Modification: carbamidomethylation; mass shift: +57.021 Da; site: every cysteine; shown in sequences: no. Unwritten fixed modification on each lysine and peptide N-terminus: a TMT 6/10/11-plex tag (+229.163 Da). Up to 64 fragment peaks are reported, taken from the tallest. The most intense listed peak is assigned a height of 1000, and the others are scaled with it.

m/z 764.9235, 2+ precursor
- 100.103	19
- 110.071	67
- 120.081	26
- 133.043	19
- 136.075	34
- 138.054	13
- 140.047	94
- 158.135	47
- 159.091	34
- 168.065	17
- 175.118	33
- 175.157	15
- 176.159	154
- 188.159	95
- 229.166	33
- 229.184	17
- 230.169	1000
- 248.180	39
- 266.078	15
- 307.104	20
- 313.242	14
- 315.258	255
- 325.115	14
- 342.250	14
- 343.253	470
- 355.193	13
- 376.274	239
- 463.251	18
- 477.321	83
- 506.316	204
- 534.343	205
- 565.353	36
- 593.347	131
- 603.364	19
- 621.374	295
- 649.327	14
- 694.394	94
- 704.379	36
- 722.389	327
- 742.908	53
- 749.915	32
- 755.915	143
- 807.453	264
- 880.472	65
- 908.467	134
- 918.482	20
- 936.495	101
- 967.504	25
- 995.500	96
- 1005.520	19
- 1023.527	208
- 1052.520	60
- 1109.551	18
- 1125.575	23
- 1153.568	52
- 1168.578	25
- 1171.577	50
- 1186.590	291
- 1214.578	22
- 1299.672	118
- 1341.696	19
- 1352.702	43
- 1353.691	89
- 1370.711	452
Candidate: LYSEWSGTK, probability 99%
Modifications: only the fixed ones
Molecular formula: C65[13C]8H111N13[15N]2O20
Error: -0.9 ppm
Matched intensity: 75%
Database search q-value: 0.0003
Protein: Dynein axonemal heavy chain 7 (NEMVEDRAFT_v1g161999, A7RRR2)
Precursor neutral mass: 1527.832 Da
Ions assigned: 230.169 is cleaved tag, 343.253 is b1, 722.389 is b4, 621.374 is y4, 1186.590 is y8, 807.453 is y5, 315.258 is a1, 376.274 is y1, 1023.527 is y7, 534.343 is y3, 506.316 is b2, 755.915 is p-H2O^2+, 908.467 is b5, 593.347 is b3, 936.495 is y6, 995.500 is b6, 694.394 is a4, 477.321 is y2, 880.472 is a5, 1052.520 is b7, 1153.568 is b8, 565.353 is a3, 704.379 is b4-H2O, 136.075 is imm Y, 159.091 is imm W, 1168.578 is y8-H2O, 967.504 is a6, 1125.575 is a8, 918.482 is y6-H2O, 603.364 is y4-H2O, 1005.520 is y7-H2O

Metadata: Source organism: Nematostella vectensis. Recorded for this sample: material: decellularized mesoglea (extracellular matrix). Proteins were proteolysed with trypsin. Run on Q Exactive.